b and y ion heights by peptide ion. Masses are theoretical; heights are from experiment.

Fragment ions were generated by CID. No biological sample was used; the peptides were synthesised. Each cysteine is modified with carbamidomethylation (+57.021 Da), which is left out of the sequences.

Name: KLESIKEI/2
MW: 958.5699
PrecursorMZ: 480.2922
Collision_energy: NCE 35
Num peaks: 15
242.186 21 b(2)
261.145 10 y(2)
350.224 2 b(6)²⁺
371.229 23 b(3)
389.239 33 y(3)
414.745 81 b(7)²⁺
416.245 4 y(7)²⁺
458.261 23 b(4)
502.324 12 y(4)
571.345 67 b(5)
589.356 42 y(5)
699.440 83 b(6)
718.398 92 y(6)
828.483 12 b(7)
831.482 100 y(7)

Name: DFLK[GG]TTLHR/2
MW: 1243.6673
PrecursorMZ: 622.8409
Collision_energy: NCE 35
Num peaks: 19
175.119 4 y(1)
263.103 32 b(2)
263.658 3 y(4)²⁺
312.178 40 y(2)
376.187 12 b(3)
410.714 1 b(6)²⁺
425.262 32 y(3)
435.251 41 y(6)²⁺
467.256 3 b(7)²⁺
491.793 100 y(7)²⁺
526.310 55 y(4)
565.327 87 y(8)²⁺
627.357 52 y(5)
719.372 6 b(5)
820.420 5 b(6)
869.495 70 y(6)
933.504 9 b(7)
982.579 15 y(7)
1070.563 34 b(8)

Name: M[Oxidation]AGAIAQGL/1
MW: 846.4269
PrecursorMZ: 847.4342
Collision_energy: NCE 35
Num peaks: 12
276.101 5 b(3)
317.182 7 y(3)
347.138 26 b(4)
388.219 9 y(4)
460.222 62 b(5)
501.303 19 y(5)
531.260 64 b(6)
572.340 7 y(6)
629.362 22 y(7)
659.318 100 b(7)
700.399 7 y(8)
716.340 63 b(8)